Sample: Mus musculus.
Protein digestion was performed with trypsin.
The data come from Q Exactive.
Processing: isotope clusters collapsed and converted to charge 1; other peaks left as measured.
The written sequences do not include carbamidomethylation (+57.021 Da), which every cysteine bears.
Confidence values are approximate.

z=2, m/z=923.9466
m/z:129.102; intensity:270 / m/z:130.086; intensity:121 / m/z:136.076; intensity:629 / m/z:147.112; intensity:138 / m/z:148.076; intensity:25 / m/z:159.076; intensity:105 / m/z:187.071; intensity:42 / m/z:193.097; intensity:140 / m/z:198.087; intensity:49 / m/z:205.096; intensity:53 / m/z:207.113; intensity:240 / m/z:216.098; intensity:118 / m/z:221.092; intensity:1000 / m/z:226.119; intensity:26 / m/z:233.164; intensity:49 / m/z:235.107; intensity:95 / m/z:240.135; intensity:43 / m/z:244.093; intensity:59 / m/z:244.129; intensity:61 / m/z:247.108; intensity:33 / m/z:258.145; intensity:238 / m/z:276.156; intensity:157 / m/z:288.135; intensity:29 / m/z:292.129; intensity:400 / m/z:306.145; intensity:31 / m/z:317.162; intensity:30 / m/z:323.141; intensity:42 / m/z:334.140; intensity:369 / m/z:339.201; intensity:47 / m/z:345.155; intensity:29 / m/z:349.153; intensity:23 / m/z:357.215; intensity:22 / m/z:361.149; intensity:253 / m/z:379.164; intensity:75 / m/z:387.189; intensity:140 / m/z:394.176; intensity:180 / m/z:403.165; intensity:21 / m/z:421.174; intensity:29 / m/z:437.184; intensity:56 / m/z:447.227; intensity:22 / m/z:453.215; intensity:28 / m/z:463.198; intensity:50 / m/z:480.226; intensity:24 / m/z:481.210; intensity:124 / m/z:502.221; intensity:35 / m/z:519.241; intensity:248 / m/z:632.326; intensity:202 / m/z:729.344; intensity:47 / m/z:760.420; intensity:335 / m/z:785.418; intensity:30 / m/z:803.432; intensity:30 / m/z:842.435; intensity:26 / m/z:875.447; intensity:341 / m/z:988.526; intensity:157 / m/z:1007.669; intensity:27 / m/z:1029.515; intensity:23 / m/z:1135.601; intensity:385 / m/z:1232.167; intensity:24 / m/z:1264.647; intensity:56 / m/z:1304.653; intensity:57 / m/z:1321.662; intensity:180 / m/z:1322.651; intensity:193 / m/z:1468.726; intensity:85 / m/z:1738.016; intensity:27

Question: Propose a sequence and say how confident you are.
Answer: YGASFGEFIDKLNEEK
Est. probability: 99%

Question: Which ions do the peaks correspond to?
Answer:
129.102 y1-H2O
130.086 y1-NH3
136.076 imm(Y)
147.112 y1
159.076 int. AS
187.071 int. GE
193.097 a2
198.087 int. GAS-H2O
205.096 int. FG
207.113 int. SF-CO
216.098 int. GAS
221.092 b2
235.107 int. SF
244.093 int. NE
244.129 int. DK
258.145 y2-H2O
276.156 y2
288.135 int. ASF-H2O
292.129 b3
306.145 int. ASF
334.140 int. FGE
357.215 int. IDK
361.149 b4-H2O
379.164 b4
387.189 y3-H2O
421.174 int. SFGE
447.227 int. GEFI
481.210 int. FGEF
502.221 y4-NH3
519.241 y4
632.326 y5
760.420 y6
875.447 y7
988.526 y8
1135.601 y9
1264.647 y10
1321.662 y11
1468.726 y12

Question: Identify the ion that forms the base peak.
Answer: What appears at m/z 221.092 is b2, namely the first 2 residues (YG), charge 1+.

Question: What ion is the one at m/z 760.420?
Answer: For m/z 760.420, the assignment is y6: the last 6 residues (KLNEEK), charge 1+.

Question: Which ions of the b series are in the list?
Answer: b2, b3 and b4.

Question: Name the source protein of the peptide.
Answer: ATP synthase peripheral stalk subunit b, mitochondrial (Atp5pb, Q9CQQ7), residues 116 to 131.